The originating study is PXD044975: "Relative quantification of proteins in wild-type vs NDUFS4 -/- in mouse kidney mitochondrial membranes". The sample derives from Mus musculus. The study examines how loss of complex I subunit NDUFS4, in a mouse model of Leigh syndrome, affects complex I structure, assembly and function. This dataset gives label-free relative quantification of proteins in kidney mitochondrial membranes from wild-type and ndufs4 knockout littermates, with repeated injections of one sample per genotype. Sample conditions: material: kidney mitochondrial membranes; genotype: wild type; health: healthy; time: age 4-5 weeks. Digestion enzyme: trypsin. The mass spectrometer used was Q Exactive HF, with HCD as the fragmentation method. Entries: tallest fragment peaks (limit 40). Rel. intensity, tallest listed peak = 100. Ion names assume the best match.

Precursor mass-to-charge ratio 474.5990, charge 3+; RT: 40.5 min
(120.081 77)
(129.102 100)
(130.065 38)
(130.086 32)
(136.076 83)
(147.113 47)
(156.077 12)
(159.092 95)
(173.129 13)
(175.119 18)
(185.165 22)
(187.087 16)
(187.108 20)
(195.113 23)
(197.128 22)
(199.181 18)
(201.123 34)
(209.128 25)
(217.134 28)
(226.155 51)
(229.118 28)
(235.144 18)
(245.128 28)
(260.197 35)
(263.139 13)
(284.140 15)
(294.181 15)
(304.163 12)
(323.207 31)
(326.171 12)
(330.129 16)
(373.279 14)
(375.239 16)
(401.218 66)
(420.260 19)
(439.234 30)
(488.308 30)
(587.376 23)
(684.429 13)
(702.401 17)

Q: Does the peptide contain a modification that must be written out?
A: No, nothing to report.

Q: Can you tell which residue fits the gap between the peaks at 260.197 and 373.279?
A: The step is 113.082; leucine or isoleucine (L/I) has residue mass 113.084 and matches it.

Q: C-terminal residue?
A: Lysine, symbol K.

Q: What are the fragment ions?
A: 129.102 is y1-H2O, 130.086 is y1-NH3, 147.113 is y1, 159.092 is imm. W, 209.128 is b2-NH3, 226.155 is b2, 260.197 is y2, 323.207 is b3, 330.129 is internal DVD, 373.279 is y3, 420.260 is b4, 488.308 is y4, 587.376 is y5, 702.401 is y6

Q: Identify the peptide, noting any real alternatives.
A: KPPPWNDVDILK (99%)

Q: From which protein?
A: NADH dehydrogenase [ubiquinone] iron-sulfur protein 2, mitochondrial (Ndufs2, Q91WD5), residues 62 to 73.

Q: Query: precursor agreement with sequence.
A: Theoretical m/z 474.5978; mass error +2.6 ppm.

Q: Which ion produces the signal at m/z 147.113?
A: Ion: y1. m/z: 147.113. Corresponds to the last residue (K), charge 1+.